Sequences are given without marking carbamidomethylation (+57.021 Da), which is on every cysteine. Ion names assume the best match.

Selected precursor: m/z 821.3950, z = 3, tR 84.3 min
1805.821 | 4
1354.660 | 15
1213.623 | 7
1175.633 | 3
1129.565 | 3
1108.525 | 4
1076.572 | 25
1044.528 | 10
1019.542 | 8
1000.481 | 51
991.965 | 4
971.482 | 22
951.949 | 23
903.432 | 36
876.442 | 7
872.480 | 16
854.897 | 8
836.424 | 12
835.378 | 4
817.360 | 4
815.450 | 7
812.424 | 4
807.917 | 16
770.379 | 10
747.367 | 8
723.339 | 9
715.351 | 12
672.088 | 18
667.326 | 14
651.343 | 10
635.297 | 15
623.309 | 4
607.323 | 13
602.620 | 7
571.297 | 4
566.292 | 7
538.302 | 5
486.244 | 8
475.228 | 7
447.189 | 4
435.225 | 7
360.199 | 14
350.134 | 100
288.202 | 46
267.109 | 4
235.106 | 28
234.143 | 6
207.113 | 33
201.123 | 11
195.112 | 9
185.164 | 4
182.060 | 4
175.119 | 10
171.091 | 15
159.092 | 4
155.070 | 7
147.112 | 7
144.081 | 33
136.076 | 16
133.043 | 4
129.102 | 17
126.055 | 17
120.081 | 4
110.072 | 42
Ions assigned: 147.11 is y1, 234.14 is y2, 971.48 is y8, 486.24 is y8(2+), 1108.53 is y9, 854.90 is y14(2+), 1805.82 is y15, 903.43 is y15(2+), 951.95 is y16(2+), 1000.48 is y17(2+), 235.11 is b2, 350.13 is b3, 1354.66 is b12, 129.10 is y1-H2O, 991.97 is y17-NH3(2+), 207.11 is a2, 195.11 is internal-PP, 201.12 is internal-SI, 110.07 is Imm-H, 120.08 is Imm-F, 136.08 is Imm-Y
Candidates:
  SFDIPPPPMDEKHPYYNSISK (99%)
Modifications: none | Formula: C113H164N26O34S | Calculated mass: 2461.1624 Da | Bonds covered: 10 of 20 | Protein match: Phosphoglycerate mutase 2 (PGAM2, P15259) | Measured neutral mass: 2461.163 Da | Order not shown by the fragments: S1-F2, P8-K12, P14-I19

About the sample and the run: Sample organism: Homo sapiens. Conditions of this sample: material: ejaculated spermatozoa. Proteins were digested with trypsin. Dissociation method: HCD.